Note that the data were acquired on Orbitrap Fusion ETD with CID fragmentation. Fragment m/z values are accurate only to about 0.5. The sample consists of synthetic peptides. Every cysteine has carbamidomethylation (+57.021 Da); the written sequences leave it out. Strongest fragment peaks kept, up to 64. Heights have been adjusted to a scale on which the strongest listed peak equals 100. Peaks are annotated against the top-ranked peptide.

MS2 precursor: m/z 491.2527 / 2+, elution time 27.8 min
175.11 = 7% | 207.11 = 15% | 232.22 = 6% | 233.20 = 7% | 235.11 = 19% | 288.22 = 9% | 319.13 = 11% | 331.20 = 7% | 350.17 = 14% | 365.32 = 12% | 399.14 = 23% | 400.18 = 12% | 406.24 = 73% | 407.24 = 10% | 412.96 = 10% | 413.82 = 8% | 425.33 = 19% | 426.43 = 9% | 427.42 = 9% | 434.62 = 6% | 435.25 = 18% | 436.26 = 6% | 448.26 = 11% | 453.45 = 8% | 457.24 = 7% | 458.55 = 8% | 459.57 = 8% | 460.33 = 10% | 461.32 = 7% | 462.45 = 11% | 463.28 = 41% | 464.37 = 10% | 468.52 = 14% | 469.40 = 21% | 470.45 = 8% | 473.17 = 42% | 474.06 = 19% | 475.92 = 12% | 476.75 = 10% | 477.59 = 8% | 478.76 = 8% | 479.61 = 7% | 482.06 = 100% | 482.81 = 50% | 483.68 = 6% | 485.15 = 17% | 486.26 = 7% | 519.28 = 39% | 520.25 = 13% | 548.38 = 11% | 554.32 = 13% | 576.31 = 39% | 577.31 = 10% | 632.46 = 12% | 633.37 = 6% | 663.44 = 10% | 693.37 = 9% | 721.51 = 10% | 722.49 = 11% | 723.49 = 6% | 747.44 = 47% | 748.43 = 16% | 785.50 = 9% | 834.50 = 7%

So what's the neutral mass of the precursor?
A neutral mass of 980.491 Da follows from (m/z − 1.00728) × 2.

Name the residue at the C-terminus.
Arginine, R.

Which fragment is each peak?
175.11 = y1 | 232.22 = y2 | 319.13 = y3 | 406.24 = y4 | 519.28 = y5 | 632.46 = y6 | 747.44 = y7 | 235.11 = b2 | 350.17 = b3 | 463.28 = b4 | 576.31 = b5 | 663.44 = b6 | 207.11 = a2 | 435.25 = a4 | 548.38 = a5 | 482.06 = parent-H2O^2+ | 407.24 = y4 iso1 | 464.37 = b4 iso1 | 520.25 = y5 iso1 | 577.31 = b5 iso1 | 633.37 = y6 iso1 | 748.43 = y7 iso1

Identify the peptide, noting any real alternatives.
YADLISSGR - almost certain

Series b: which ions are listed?
b2, b3, b4, b5 and b6.

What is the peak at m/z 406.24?
Ion y4 is the peak at m/z 406.24: the last 4 residues (SSGR), charge 1+.